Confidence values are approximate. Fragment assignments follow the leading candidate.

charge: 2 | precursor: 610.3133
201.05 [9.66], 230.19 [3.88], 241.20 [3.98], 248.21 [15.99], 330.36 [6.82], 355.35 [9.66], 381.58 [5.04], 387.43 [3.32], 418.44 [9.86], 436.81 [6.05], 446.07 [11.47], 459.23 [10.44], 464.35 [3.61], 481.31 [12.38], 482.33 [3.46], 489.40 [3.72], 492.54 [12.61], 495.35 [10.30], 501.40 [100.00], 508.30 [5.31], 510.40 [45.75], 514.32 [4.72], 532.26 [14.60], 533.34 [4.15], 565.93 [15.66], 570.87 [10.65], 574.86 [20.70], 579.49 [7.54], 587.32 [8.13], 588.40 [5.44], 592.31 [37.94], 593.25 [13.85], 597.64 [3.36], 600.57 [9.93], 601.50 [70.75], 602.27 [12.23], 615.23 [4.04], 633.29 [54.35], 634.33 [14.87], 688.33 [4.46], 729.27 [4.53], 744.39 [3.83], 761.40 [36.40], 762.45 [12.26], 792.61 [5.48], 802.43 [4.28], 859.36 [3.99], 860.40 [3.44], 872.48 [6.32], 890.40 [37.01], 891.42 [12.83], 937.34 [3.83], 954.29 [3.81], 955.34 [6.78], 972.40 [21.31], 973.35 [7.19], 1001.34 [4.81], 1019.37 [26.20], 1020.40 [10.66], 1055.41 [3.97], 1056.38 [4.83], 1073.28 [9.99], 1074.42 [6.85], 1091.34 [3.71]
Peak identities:
y2: 248.21
y5: 532.26
y6: 633.29
y7: 761.40
y8: 890.40
y9: 1019.37
y9++: 510.40
y10++: 574.86
b2: 201.05
b4: 459.23
b5: 587.32
b6: 688.33
b7: 802.43
b8: 859.36
b9: 972.40
y2-H2O: 230.19
y5-H2O: 514.32
y6-H2O: 615.23
y7-NH3: 744.39
y8-H2O: 872.48
y9-H2O++: 501.40
y10-H2O++: 565.93
b9-NH3: 955.34
b10-H2O: 1055.41
b10-NH3: 1056.38
parent-H2O++: 601.50
y5 13C: 533.34
y6 13C: 634.33
y7 13C: 762.45
y8 13C: 891.42
b9 13C: 973.35
y9 13C: 1020.40
Peptide: AEEEKTNGITK (99%)
Calculated monoisotopic mass: 1218.6092 Da; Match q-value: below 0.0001; From protein: Gelsolin-related protein (BEMITA_LOCUS9370, A0A7S5HGL8); Protein positions: 62-72; Taxon: Bemisia tabaci

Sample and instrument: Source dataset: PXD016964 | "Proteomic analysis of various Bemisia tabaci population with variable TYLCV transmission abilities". The sample was prepared from Bemisia tabaci. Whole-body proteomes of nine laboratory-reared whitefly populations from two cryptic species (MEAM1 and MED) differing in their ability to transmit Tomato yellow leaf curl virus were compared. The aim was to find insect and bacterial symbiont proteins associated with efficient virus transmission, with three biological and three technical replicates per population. Recorded for this sample: material: whole adult insects; medium: cotton seedlings. The proteins underwent trypsin digestion. Instrument of acquisition: LTQ Orbitrap Velos. Fragment tolerance: 0.5 m/z.